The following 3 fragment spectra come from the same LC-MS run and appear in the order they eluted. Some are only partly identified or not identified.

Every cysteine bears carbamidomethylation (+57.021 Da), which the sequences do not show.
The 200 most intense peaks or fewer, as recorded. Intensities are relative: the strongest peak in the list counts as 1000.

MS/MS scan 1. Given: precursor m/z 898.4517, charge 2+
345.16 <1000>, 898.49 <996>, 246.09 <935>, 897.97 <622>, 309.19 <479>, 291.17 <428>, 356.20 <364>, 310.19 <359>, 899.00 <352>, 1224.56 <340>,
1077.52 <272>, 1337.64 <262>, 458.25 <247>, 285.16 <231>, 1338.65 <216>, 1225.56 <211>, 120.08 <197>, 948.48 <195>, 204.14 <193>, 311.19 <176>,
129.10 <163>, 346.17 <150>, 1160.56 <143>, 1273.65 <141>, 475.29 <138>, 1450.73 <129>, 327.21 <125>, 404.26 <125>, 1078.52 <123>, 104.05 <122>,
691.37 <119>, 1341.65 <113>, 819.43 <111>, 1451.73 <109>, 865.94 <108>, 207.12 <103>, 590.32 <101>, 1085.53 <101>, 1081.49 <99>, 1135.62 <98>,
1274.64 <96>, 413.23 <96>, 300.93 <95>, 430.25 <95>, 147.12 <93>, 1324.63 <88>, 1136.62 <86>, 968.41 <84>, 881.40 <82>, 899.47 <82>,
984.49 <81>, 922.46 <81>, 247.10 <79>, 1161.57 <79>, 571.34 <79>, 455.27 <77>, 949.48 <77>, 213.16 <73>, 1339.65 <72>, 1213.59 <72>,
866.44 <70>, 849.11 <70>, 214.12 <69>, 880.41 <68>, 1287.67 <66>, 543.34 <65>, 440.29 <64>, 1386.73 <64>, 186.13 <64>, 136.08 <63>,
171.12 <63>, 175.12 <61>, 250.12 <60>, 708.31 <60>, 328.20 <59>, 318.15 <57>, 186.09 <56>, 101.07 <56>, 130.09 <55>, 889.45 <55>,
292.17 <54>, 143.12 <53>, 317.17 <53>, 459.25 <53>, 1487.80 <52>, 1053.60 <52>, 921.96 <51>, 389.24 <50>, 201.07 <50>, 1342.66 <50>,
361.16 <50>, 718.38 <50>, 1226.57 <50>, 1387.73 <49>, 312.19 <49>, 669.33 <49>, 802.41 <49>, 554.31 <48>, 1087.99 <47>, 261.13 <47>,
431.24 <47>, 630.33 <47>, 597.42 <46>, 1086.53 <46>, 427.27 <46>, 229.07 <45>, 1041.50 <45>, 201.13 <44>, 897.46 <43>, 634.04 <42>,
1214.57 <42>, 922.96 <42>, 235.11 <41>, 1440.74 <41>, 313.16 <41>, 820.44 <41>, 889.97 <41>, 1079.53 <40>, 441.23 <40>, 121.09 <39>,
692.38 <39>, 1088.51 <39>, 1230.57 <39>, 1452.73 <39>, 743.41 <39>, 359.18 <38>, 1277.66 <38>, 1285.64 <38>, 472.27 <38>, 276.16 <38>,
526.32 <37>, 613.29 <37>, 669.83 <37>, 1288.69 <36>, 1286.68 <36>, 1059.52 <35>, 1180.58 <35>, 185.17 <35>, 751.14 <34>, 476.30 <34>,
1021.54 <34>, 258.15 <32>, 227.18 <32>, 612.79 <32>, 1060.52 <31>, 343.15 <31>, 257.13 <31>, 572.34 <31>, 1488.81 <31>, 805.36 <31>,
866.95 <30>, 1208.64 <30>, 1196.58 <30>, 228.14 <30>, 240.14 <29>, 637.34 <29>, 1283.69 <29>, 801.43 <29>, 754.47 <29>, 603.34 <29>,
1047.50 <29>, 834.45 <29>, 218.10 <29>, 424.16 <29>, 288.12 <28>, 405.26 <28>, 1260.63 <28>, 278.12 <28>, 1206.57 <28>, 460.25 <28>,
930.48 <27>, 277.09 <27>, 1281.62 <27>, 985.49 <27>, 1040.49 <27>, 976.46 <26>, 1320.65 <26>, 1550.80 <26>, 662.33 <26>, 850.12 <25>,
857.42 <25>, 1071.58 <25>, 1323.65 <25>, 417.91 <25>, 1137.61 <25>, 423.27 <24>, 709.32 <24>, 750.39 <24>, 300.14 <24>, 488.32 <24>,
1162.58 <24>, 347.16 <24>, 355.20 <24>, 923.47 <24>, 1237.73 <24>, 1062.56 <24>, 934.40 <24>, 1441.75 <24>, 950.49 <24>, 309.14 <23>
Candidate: MNVLLM[+15.9949]EEQTDALSGK selected as M+1 - 0.99
PTMs: oxidation on M6
Backbone bonds with an ion: 14 of 15
Annotated peaks:
- imm Q, 101.07
- imm M, 104.05
- y(1)-H2O, 129.10
- y(1)-NH3, 130.09
- y(1), 147.12
- int. VL-CO, 185.17
- y(2)-H2O, 186.13
- int. LS, 201.13
- y(2), 204.14
- int. VL, 213.16
- int. NV, 214.12
- a(2), 218.10
- int. LL, 227.18
- b(2)-NH3, 229.07
- int. LSG-H2O, 240.14
- b(2), 246.09
- b(2) 13C, 247.10
- int. LSG, 258.15
- int. LM[+15.9949], 261.13
- int. M[+15.9949]E, 277.09
- int. TDA, 288.12
- y(3), 291.17
- y(3) 13C, 292.17
- a(3), 317.17
- int. NVL, 327.21
- b(3), 345.16
- b(3) 13C, 346.17
- y(4), 404.26
- y(4) 13C, 405.26
- a(4), 430.25
- int. NVLL, 440.29
- b(4)-NH3, 441.23
- b(4), 458.25
- b(4) 13C, 459.25
- b(4) 13C2, 460.25
- y(5), 475.29
- y(5) 13C, 476.30
- a(5), 543.34
- b(5)-NH3, 554.31
- b(5), 571.34
- b(5) 13C, 572.34
- y(6), 590.32
- y(11) 2+, 612.79
- y(11) 2+ 13C, 613.29
- y(12) 2+, 669.33
- y(12) 2+ 13C, 669.83
- y(7), 691.37
- y(7) 13C, 692.38
- b(6), 718.38
- y(8)-H2O, 801.43
- y(8)-NH3, 802.41
- y(8), 819.43
- y(8) 13C, 820.44
- y(9), 948.48
- y(9) 13C, 949.48
- b(8), 976.46
- y(10), 1077.52
- y(10) 13C, 1078.52
- y(10) 13C2, 1079.53
- y(11)-CH4SO, 1160.56
- y(11)-CH4SO 13C, 1161.57
- y(11)-CH4SO 13C2, 1162.58
- y(11), 1224.56
- y(11) 13C, 1225.56
- y(11) 13C2, 1226.57
- y(12)-CH4SO, 1273.65
- y(12)-CH4SO 13C, 1274.64
- y(12), 1337.64
- y(12) 13C, 1338.65
- y(12) 13C2, 1339.65
- y(13)-CH4SO, 1386.73
- y(13)-CH4SO 13C, 1387.73
- y(13), 1450.73
- y(13) 13C, 1451.73
- y(13) 13C2, 1452.73

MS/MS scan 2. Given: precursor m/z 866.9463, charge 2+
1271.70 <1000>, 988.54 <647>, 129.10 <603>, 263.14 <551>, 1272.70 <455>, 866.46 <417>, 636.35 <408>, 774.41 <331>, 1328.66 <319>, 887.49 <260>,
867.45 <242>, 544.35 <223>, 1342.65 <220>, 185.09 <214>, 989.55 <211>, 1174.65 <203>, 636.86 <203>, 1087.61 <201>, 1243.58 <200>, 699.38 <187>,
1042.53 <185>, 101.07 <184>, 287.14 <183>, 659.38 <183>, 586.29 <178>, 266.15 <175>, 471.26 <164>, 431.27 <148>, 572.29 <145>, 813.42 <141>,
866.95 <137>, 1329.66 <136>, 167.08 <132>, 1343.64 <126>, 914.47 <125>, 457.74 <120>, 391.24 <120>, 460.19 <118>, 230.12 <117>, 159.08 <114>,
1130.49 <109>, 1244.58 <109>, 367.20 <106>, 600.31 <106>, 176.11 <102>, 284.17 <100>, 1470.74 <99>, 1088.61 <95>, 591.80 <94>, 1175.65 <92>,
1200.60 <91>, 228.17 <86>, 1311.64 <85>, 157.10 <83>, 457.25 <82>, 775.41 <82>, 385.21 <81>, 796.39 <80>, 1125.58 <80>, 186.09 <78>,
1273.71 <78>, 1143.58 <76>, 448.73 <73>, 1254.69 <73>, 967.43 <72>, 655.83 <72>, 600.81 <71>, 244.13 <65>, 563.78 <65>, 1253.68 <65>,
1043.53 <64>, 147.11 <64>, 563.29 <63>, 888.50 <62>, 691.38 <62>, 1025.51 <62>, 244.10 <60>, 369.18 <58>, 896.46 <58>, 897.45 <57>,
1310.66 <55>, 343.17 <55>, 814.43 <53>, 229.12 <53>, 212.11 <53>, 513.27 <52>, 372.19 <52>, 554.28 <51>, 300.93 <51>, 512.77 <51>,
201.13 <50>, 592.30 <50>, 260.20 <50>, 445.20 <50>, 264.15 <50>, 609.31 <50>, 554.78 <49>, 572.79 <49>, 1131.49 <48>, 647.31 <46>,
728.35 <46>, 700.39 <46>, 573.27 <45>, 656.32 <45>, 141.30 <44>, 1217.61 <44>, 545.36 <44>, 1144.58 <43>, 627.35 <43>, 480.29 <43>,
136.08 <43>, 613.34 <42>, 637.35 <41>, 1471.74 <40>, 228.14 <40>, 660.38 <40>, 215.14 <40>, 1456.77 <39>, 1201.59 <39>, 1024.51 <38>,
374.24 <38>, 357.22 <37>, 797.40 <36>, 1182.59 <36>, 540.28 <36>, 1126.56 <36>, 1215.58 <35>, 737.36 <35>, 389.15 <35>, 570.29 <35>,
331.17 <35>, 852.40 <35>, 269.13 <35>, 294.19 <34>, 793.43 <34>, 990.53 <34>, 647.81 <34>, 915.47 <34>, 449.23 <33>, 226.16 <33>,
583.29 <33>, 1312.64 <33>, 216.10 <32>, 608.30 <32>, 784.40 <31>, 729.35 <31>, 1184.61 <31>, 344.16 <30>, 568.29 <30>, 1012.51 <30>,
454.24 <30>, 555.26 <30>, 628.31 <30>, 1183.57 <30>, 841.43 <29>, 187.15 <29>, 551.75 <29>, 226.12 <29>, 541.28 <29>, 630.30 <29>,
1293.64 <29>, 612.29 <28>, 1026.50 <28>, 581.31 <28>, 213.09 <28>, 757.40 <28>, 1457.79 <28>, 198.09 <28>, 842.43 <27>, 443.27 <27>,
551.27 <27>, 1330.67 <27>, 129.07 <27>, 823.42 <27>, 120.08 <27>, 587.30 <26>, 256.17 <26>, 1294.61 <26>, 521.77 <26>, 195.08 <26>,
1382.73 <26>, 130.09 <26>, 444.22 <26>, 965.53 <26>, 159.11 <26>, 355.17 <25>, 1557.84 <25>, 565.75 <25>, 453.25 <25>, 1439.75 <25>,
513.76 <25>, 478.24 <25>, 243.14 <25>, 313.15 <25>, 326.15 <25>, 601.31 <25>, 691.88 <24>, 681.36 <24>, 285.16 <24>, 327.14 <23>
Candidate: VSGLDHGADDYIVKPF - 0.80
Annotated peaks:
- imm F, 120.08
- imm Y, 136.08
- a(2), 159.11
- b(3)-H2O, 226.12
- b(3), 244.13
- y(2), 263.14
- y(2) 13C, 264.15
- b(4), 357.22
- b(8) 2+, 369.18
- y(3), 391.24
- b(5)-H2O, 454.24
- y(10)-NH3 2+, 554.28
- y(10)-NH3 2+ 13C, 554.78
- b(11) 2+, 565.75
- a(6), 581.31
- b(6), 609.31
- b(8), 737.36
- b(15) 2+, 784.40
- b(9), 852.40
- parent 2+, 866.95
- parent 2+ 13C, 867.45
- b(10), 967.43
- b(11), 1130.49
- b(11) 13C, 1131.49
- a(12), 1215.58
- b(12), 1243.58
- b(12) 13C, 1244.58
- b(13), 1342.65
- b(13) 13C, 1343.64
- b(14), 1470.74
- b(14) 13C, 1471.74

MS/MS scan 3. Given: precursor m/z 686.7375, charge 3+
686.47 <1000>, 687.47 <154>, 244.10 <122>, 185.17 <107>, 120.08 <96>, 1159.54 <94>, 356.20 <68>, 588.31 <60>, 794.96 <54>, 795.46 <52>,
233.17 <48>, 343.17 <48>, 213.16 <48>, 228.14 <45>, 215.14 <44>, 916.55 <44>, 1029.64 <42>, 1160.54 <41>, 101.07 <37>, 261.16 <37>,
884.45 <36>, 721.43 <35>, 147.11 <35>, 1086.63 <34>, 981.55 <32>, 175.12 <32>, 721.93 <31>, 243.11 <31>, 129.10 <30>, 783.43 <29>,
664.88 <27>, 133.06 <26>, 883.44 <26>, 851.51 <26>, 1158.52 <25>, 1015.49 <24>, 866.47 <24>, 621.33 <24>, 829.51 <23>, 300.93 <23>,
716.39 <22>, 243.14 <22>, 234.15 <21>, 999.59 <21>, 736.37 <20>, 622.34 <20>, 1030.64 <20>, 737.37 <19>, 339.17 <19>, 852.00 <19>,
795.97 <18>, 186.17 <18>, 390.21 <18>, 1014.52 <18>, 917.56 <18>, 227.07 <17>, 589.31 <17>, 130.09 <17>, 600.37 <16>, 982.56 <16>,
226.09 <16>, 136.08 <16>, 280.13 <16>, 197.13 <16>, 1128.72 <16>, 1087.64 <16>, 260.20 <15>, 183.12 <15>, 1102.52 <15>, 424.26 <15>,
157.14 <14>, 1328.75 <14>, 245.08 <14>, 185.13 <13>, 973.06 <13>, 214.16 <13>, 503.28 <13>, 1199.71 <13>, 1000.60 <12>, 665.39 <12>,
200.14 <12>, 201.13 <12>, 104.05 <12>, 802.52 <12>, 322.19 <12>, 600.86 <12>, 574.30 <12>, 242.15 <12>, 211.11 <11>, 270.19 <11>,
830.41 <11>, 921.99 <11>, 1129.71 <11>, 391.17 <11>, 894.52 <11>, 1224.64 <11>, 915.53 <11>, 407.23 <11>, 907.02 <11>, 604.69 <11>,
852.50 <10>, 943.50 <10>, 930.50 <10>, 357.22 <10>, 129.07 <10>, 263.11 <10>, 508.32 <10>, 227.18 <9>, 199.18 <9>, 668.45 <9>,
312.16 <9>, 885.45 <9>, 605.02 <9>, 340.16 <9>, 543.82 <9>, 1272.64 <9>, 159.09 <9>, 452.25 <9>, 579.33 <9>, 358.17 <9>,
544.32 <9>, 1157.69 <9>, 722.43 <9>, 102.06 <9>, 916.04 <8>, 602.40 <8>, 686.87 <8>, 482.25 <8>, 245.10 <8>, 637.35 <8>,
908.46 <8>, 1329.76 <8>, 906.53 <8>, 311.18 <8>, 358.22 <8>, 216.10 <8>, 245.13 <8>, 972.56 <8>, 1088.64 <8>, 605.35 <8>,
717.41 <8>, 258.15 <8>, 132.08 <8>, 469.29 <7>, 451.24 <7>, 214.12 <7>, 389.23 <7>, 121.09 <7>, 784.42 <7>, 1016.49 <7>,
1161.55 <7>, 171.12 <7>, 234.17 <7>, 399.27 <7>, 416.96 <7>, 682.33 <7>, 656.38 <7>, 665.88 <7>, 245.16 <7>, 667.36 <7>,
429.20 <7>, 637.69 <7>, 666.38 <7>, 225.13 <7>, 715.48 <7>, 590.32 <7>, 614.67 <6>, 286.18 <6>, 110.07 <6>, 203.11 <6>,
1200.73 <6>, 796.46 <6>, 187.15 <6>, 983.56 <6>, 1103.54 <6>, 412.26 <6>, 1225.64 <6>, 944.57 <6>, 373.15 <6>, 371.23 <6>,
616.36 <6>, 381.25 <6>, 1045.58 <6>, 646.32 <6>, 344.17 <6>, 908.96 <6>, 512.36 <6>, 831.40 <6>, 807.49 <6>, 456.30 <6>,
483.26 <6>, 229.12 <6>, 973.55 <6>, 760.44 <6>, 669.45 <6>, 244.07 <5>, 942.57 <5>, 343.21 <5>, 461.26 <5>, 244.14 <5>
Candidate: INQLFIELSGIIKPQESK selected as M+1 - 0.99
PTMs: none
Backbone bonds with an ion: 14 of 17
Annotated peaks:
- imm Q, 101.07
- imm E, 102.06
- imm F, 120.08
- imm F 13C, 121.09
- y(1)-H2O, 129.10
- y(1)-NH3, 130.09
- y(1), 147.11
- a(2), 200.14
- b(2)-NH3, 211.11
- b(2), 228.14
- y(2), 234.15
- int. LSG, 258.15
- b(3)-NH3, 339.17
- b(3), 356.20
- int. LSGI, 371.23
- int. QLF, 389.23
- int. FIE, 390.21
- b(4)-NH3, 452.25
- b(4), 469.29
- int. KPQE, 483.26
- y(10) 2+, 543.82
- y(10) 2+ 13C, 544.32
- y(5), 588.31
- y(5) 13C, 589.31
- y(11) 2+, 600.37
- b(5), 616.36
- y(12) 2+, 664.88
- y(12) 2+ 13C, 665.39
- y(12) 2+ 13C2, 665.88
- y(6), 716.39
- y(13) 2+, 721.43
- y(13) 2+ 13C, 721.93
- y(13) 2+ 13C2, 722.43
- y(14) 2+, 794.96
- y(14) 2+ 13C, 795.46
- y(14) 2+ 13C2, 795.97
- y(15) 2+, 851.51
- y(16)-H2O 2+, 906.53
- y(16)-NH3 2+, 907.02
- y(16) 2+, 915.53
- y(16) 2+ 13C, 916.04
- y(8), 942.57
- y(17) 2+, 972.56
- y(17) 2+ 13C, 973.06
- y(17) 2+ 13C2, 973.55
- y(9), 999.59
- y(10), 1086.63
- y(10) 13C, 1087.64
- y(10) 13C2, 1088.64
- y(11), 1199.71
- y(12), 1328.75
- y(12) 13C, 1329.76

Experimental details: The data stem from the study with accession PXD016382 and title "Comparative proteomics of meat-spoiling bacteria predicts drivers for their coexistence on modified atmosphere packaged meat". Conditions of this sample: material: bacterial cells; medium: meat simulation medium; time: exponential growth phase. Protease: trypsin. Run on Q Exactive HF-X, fragmented with HCD.